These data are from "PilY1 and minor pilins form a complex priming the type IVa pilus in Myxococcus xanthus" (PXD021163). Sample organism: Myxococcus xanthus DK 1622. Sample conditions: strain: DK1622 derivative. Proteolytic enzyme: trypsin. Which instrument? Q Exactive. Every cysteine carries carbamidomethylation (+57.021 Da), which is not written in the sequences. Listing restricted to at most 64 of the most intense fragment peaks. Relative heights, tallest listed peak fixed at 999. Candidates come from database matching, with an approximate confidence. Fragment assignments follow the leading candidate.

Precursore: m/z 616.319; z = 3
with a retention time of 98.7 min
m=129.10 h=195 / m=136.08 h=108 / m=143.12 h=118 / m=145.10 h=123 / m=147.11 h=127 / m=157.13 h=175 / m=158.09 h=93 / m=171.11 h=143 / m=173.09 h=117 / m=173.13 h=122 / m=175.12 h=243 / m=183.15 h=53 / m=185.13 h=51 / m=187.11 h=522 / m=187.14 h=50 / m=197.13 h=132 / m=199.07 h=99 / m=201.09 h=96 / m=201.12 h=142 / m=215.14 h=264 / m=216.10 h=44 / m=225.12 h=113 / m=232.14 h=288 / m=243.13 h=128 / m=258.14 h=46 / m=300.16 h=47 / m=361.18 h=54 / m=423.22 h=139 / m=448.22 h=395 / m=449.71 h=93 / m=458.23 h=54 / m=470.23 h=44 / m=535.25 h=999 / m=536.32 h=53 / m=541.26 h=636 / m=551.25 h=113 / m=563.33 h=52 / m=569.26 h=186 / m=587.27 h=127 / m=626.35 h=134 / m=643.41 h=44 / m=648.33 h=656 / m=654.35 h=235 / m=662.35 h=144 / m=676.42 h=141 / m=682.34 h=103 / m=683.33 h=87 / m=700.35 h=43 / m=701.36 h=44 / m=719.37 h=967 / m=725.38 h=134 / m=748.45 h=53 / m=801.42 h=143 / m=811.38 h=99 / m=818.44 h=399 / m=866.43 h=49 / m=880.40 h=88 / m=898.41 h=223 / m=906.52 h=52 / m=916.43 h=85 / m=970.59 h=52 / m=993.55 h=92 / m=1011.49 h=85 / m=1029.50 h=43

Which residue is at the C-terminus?
Residue: arginine (R).

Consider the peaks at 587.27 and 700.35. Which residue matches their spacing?
The separation is 113.08, consistent with leucine or isoleucine (L/I) at residue mass 113.08.

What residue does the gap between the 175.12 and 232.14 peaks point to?
The gap comes to 57.02. The residue that fits is glycine (G), residue mass 57.02.

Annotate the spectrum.
int(VA-CO) 143.12, int(AL-CO) 157.13, y(1)-NH3 158.09, int(VA) 171.11, int(SL-CO) 173.13, y(1) 175.12, int(AL) 185.13, int(SL) 201.12, a(2) 215.14, y(4)-NH3 2+ 216.10, b(2)-H2O 225.12, y(2) 232.14, b(2) 243.13, y(3) 361.18, y(4) 448.22, int(LENT) 458.23, y(5) 535.25, b(5)-H2O 569.26, b(5) 587.27, y(6) 648.33, b(6)-H2O 682.34, b(6) 700.35, y(7)-H2O 701.36, y(7) 719.37, b(7)-H2O 811.38, y(8) 818.44, b(8)-H2O 898.41, b(8) 916.43, b(9)-H2O 1011.49, b(9) 1029.50

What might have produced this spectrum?
* ELENTLESLVALSSEGR | high, 99%

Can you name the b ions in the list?
b2, b5, b6, b8 and b9.